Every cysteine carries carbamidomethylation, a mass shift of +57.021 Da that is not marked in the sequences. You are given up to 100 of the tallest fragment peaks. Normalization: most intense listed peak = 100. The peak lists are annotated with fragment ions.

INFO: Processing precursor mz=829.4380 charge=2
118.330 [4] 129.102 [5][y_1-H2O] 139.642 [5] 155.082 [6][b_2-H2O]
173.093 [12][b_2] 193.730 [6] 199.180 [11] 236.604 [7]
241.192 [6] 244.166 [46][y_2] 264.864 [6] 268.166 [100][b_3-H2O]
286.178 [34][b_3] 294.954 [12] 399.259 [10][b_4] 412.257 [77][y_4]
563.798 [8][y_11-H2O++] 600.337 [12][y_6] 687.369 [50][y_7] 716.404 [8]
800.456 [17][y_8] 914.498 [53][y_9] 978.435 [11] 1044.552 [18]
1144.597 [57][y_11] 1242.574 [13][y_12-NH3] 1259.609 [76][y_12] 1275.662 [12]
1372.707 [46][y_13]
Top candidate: ATILN[+0.9840]TENLSSTPAPK, 99%
Formula: C71H120N18O27
Monoisotopic mass: 1656.8570 Da
Precursor mass error: +2.7 ppm
Share of listed intensity explained: 85%
Backbone bonds with an ion: 10 of 15
Source protein: DNA cross-link repair 1A protein (DCLRE1A, Q6PJP8)

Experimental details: The origin of the sample is Homo sapiens. The digesting enzyme was trypsin. Spectra were acquired by HCD fragmentation.